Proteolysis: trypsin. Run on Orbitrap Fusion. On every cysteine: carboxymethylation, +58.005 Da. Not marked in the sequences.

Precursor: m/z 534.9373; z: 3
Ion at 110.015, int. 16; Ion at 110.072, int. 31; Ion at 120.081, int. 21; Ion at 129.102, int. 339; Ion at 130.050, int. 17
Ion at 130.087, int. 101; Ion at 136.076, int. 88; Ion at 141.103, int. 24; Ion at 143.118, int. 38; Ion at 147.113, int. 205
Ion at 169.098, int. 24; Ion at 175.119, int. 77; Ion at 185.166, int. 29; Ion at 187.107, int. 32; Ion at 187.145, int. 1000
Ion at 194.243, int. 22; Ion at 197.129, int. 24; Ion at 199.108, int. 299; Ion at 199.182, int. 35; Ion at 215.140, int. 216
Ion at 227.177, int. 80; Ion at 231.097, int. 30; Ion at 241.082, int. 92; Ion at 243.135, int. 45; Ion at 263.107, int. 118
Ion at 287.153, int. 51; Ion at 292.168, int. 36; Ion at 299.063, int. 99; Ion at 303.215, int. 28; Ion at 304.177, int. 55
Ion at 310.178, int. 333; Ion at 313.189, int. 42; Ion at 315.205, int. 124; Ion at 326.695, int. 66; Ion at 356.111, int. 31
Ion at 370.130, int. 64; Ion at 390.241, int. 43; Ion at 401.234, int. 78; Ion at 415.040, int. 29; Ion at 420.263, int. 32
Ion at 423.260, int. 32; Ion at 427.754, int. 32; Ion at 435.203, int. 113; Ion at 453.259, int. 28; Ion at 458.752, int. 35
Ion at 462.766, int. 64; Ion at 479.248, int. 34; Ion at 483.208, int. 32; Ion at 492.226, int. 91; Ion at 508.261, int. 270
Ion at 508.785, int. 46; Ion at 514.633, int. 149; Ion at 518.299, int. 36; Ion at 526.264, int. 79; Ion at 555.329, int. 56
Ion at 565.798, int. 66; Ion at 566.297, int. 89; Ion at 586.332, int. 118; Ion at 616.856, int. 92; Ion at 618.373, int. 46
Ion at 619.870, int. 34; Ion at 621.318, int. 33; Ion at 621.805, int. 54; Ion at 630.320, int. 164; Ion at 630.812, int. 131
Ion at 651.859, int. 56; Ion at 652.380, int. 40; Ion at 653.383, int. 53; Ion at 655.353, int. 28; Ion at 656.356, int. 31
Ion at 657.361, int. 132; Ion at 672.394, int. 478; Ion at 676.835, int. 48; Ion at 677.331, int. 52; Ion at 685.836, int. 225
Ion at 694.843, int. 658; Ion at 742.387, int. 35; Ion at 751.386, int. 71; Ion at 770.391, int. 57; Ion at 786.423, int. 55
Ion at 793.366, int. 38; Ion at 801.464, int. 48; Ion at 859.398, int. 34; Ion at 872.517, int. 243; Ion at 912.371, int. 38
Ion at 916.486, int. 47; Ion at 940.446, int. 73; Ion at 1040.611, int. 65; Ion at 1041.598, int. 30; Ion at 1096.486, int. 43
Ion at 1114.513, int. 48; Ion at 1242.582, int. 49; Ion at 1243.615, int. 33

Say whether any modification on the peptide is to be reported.
Nope.

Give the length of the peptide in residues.
Number of residues: 14.

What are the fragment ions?
147.113 -> y1 +K; 801.464 -> y7; 401.234 -> y7²⁺; 916.486 -> y8 +D; 458.752 -> y8²⁺; 565.798 -> y10²⁺ +DV; 630.320 -> y11²⁺ +E; 694.843 -> y12²⁺ +E; 751.386 -> y13²⁺ +L; 215.140 -> b2 +TL; 129.102 -> y1-H2O; 130.087 -> y1-NH3; 1242.582 -> y11-NH3; 621.318 -> y11-H2O²⁺; 621.805 -> y11-NH3²⁺; 685.836 -> y12-H2O²⁺; 742.387 -> y13-H2O²⁺; 197.129 -> b2-H2O; 187.145 -> a2; 313.189 -> internal-PSK; 566.297 -> y10²⁺ isotope

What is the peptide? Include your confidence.
TLEEDVDDRAPSKK 0.99

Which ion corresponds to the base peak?
You are looking at a2 at m/z 187.145, which corresponds to the first 2 residues (TL), charge 1+, minus CO.

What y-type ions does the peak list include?
y1, y7, y8, y10, y11, y12 and y13.

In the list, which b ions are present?
b2.

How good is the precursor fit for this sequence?
The error is +0.2 ppm relative to the theoretical m/z of 534.9372.